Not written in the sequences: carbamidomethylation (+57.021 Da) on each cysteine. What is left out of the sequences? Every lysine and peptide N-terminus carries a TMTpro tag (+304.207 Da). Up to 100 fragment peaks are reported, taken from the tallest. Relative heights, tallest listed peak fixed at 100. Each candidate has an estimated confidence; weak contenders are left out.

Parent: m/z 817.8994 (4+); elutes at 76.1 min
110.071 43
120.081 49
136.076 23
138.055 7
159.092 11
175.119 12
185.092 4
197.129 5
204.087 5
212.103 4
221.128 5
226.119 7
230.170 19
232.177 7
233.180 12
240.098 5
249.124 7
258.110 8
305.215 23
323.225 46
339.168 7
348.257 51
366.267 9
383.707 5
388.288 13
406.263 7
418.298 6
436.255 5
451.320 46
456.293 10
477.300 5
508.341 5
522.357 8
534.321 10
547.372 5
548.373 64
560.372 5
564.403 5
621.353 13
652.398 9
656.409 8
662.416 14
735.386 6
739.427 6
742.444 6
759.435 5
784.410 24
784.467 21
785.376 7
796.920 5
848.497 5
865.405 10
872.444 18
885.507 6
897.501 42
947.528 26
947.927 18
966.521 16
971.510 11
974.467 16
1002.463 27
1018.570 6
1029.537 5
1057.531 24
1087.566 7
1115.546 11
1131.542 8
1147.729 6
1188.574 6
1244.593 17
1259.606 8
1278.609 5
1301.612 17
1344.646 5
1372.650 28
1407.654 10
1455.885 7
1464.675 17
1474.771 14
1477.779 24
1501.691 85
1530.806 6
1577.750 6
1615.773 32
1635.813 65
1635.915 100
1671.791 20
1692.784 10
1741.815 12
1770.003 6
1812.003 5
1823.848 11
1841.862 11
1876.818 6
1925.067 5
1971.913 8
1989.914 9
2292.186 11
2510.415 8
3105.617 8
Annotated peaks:
175.119: y1 +R
456.293: y4 +PLA
656.409: y6 +SI
784.467: y8 +GA
947.528: y9 +Y
1018.570: y10 +A
735.386: b4
872.444: b5 +H
971.510: b6 +V
1131.542: b7 +C
1278.609: b8 +F
1407.654: b9 +E
1464.675: b10 +G
1577.750: b11 +L
1692.784: b12 +D
947.927: b14^2 +SD
1876.818: b14-H2O
406.263: a1
110.071: H immonium
120.081: F immonium
136.076: Y immonium
305.215: cleaved tag
Ranking:
1. ETEAHVCFEGLDSDPTGTAYGASIPLAR	98%
Modifications: only the fixed ones
Molecular formula: C135[13C]7H219N35[15N]2O49S
Calculated monoisotopic mass: 3267.5679 Da
Intensity explained: 22%
Backbone bonds with an ion: 16 of 27
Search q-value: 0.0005
Protein match: Sulfite oxidase, mitochondrial (Suox, Q07116)
Organism: Rattus norvegicus
Neutral mass: 3267.568 Da
Order taken from the database: E1-A4, S13-D14, P15-T18, G21-A22, S23-I24, P25-A27

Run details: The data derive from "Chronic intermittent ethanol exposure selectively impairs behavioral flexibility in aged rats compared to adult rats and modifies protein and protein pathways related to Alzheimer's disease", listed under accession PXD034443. Organism: Rattus norvegicus. Digestion enzyme: trypsin. These spectra were measured on Q Exactive HF.